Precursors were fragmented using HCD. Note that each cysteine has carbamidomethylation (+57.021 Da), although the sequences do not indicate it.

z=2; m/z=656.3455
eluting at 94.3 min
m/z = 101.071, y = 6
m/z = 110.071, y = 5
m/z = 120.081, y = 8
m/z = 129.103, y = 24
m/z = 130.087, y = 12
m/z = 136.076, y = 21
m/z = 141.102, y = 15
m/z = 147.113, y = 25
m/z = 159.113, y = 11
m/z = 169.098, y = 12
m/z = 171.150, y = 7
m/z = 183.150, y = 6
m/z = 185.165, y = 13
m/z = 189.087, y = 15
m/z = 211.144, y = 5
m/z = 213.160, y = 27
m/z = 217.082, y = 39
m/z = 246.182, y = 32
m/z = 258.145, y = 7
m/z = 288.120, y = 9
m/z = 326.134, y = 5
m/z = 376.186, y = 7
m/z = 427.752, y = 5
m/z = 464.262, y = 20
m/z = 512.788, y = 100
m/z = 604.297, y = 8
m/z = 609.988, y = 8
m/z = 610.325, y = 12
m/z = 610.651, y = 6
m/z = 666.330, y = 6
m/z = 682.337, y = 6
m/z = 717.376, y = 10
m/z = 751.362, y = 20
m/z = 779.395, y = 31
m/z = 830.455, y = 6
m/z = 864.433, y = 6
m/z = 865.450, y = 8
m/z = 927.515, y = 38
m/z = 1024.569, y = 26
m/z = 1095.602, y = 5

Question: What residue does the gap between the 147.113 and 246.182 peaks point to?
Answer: The peaks are 99.069 apart, matching valine (V) with residue mass 99.068.

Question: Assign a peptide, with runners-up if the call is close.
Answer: SEAPPLINEDVK (confidence 99%)

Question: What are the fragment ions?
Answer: 147.113 y1; 246.182 y2; 604.297 y5; 717.376 y6; 927.515 y8; 464.262 y8 2+; 1024.569 y9; 512.788 y9 2+; 1095.602 y10; 217.082 b2; 288.120 b3; 129.103 y1-H2O; 130.087 y1-NH3; 189.087 a2; 141.102 internal-AP-CO; 169.098 internal-AP; 183.150 internal-PL-CO; 211.144 internal-PL; 682.337 internal-PLINED